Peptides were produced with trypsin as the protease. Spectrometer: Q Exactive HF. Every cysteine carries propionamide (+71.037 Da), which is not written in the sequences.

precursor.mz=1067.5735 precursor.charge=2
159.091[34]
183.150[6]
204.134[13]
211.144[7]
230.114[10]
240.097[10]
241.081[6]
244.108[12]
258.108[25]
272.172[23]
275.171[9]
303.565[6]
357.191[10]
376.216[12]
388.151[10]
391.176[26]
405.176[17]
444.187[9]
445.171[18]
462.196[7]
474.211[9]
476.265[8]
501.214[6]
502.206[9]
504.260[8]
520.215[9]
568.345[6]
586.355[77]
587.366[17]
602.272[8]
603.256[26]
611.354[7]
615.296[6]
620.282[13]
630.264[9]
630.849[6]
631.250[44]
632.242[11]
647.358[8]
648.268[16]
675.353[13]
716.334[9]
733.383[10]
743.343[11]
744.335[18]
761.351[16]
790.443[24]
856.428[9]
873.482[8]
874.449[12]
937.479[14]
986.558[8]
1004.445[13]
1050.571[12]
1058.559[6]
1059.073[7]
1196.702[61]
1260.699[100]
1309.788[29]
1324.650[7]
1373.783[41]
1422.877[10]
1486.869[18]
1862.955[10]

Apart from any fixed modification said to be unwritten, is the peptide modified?
Yes, namely oxidation on M11.

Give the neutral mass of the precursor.
Subtract 1.00728 from the m/z and multiply the result by 2: 2133.132 Da.

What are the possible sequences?
QEFGWILPLLM(ox)GFPLTAGK
Est. probability: 99%

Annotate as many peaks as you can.
* 159.091 = W immonium
* 183.150 = internal LP-CO
* 204.134 = y2
* 211.144 = internal LP
* 230.114 = a2
* 240.097 = b2-H2O
* 241.081 = b2-NH3
* 244.108 = internal GW
* 258.108 = b2
* 275.171 = y3
* 357.191 = internal GWI
* 376.216 = y4
* 388.151 = b3-NH3
* 391.176 = internal FGW
* 405.176 = b3
* 444.187 = b4-H2O
* 445.171 = b4-NH3
* 462.196 = b4
* 504.260 = internal FGWI
* 520.215 = internal EFGW
* 568.345 = y6-H2O
* 586.355 = y6
* 630.264 = b5-H2O
* 630.849 = y12²⁺
* 631.250 = b5-NH3
* 675.353 = internal PLLM(ox)GF
* 743.343 = b6-H2O
* 744.335 = b6-NH3
* 790.443 = y8
* 856.428 = b7-H2O
* 873.482 = y9-CH4SO
* 874.449 = b7
* 937.479 = y9
* 986.558 = y10-CH4SO
* 1050.571 = y10
* 1058.559 = prec-H2O²⁺
* 1196.702 = y12-CH4SO
* 1260.699 = y12
* 1309.788 = y13-CH4SO
* 1373.783 = y13
* 1422.877 = y14-CH4SO
* 1486.869 = y14

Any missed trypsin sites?
Missed cleavages: none.

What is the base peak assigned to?
The peak at m/z 1260.699 belongs to y12, i.e. the last 12 residues (PLLMGFPLTAGK), charge 1+.

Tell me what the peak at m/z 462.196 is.
m/z 462.196 is due to b4, that is, the first 4 residues (QEFG), charge 1+.